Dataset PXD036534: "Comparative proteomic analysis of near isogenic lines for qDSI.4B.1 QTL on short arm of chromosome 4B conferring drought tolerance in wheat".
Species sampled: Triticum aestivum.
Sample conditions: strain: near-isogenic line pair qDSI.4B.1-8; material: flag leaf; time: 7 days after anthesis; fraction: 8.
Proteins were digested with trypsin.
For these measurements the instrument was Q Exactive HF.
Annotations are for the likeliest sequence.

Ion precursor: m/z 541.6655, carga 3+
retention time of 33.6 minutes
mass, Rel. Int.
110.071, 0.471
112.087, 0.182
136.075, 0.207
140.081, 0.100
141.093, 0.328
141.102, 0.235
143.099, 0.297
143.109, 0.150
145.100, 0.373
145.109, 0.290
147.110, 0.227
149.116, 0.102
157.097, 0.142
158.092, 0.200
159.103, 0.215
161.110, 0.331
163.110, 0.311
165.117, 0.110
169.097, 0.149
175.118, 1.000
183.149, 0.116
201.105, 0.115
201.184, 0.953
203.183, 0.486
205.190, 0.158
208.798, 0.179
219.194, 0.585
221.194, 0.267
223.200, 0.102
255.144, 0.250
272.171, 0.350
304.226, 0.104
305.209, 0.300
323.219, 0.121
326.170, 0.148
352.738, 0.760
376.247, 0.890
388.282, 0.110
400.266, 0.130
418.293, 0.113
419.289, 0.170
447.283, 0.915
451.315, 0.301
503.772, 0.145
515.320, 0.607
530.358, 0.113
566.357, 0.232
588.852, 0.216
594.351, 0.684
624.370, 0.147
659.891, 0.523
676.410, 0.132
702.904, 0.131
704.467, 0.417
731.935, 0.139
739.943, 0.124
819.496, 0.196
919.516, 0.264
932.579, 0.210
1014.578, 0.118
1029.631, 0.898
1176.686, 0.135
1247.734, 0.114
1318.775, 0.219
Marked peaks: y1 175.118; y2 272.171; y3 704.467; y3++ 352.738; y4 819.496; y5 932.579; y6 1029.631; y6++ 515.320; y7 1176.686; y7++ 588.852; y8 1247.734; y8++ 624.370; b1 376.247; b2 447.283; b3 594.351; b6 919.516; b7++ 676.410; y1-NH3 158.092; y2-NH3 255.144; a2 419.289; a3 566.357; PLD internal 326.170; K(itraq8)P internal 530.358; immonium R-NH3 112.087; whole tag 305.209
Peptide matches:
- (itraq8)-AAFPLDK(itraq8)PR (confidence 99%)
Monoisotopic mass: 1621.9765 Da | Precursor error: -1.1 ppm | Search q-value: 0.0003 | Precursor neutral mass: 1621.975 Da | Residues whose order the peaks leave open: none